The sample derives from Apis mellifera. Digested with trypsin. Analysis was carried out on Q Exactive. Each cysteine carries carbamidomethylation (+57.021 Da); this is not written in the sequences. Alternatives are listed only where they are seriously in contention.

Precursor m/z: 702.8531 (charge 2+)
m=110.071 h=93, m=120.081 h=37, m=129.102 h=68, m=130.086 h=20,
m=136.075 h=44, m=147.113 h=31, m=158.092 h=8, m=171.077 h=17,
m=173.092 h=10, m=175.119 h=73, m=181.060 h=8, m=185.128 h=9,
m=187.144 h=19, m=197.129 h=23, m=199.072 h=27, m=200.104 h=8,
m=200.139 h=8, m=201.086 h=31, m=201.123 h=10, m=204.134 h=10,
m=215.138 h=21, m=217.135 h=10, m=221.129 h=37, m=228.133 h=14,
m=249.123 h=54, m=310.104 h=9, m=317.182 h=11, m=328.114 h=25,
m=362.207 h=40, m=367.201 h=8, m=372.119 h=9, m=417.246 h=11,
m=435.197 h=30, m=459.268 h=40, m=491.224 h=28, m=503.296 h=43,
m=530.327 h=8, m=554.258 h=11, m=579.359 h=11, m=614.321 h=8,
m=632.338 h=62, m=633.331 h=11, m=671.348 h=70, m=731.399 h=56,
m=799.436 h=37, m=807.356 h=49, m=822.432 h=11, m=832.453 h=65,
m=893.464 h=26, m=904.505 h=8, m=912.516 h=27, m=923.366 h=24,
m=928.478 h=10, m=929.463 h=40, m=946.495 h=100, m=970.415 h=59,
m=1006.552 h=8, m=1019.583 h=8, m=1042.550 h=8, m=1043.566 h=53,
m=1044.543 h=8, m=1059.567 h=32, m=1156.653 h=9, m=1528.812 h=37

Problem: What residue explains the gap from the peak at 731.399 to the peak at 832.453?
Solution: It works out to 101.054, which fits threonine (T) (residue mass 101.048).

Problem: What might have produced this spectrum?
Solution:
* ESELNTVESQIR (confidence 0.99)

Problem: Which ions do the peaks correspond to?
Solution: 158.092 is y1-NH3, 175.119 is y1, 199.072 is b2-H2O, 328.114 is b3-H2O, 503.296 is y4, 614.321 is y5-H2O, 632.338 is y5, 731.399 is y6, 832.453 is y7, 928.478 is y8-H2O, 929.463 is y8-NH3, 946.495 is y8, 1042.550 is y9-NH3, 1059.567 is y9
Probably mixed in: AEAQLAYELQAAK/2 at m/z 703.37, with 147.113 is y1, 201.086 is b2, 417.246 is y4, 530.327 is y5, 822.432 is y7, 1006.552 is y9